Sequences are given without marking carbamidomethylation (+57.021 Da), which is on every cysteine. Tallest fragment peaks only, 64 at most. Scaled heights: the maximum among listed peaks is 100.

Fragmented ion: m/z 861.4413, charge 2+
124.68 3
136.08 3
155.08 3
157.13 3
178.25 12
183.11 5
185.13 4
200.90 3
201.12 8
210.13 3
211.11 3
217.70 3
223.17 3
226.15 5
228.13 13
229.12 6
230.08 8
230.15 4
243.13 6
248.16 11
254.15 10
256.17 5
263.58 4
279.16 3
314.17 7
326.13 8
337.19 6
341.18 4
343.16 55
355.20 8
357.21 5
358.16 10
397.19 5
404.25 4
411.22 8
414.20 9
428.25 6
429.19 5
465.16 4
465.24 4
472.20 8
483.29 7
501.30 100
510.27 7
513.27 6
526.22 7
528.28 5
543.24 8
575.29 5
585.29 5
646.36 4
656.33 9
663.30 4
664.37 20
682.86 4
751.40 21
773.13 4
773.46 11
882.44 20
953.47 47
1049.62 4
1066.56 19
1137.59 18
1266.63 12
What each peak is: imm Y 136.08, PG internal 155.08, AI-CO internal 157.13, VT-H2O internal 183.11, AI internal 185.13, VT internal 201.12, b2-H2O+ 210.13, b2-NH3+ 211.11, b2+ 228.13, DL internal 229.12, ND internal 230.08, y2-H2O+ 230.15, LE internal 243.13, y2+ 248.16, PGV internal 254.15, AIA internal 256.17, LEA internal 314.17, b3-NH3+ 326.13, b3+ 343.16, PGVT internal 355.20, DLE internal 358.16, y4+ 404.25, DLEA internal 429.19, NDLE internal 472.20, y5-H2O+ 483.29, y5+ 501.30, b5+ 585.29, y6-H2O+ 646.36, b6+ 656.33, y6+ 664.37, y7+ 751.40, y8+ 882.44, y9+ 953.47, y10+ 1066.56, y11+ 1137.59, y12+ 1266.63
Top hit: LNDLEAIAMSYPGVTK (confidence 99%)
Calculated monoisotopic mass: 1720.8706 Da
Precursor error: -1.5 ppm
Explained intensity: 76%
Backbone bonds with an ion: 12 of 15
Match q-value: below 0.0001
Source protein: Ribonuclease Y (rny, A0A2M8TSH2)

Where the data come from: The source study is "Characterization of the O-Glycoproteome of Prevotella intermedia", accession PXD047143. Source organism: Prevotella intermedia ATCC 25611 = DSM 20706. Proteolysis was carried out with trypsin. What were the spectra measured on? Orbitrap Fusion Lumos.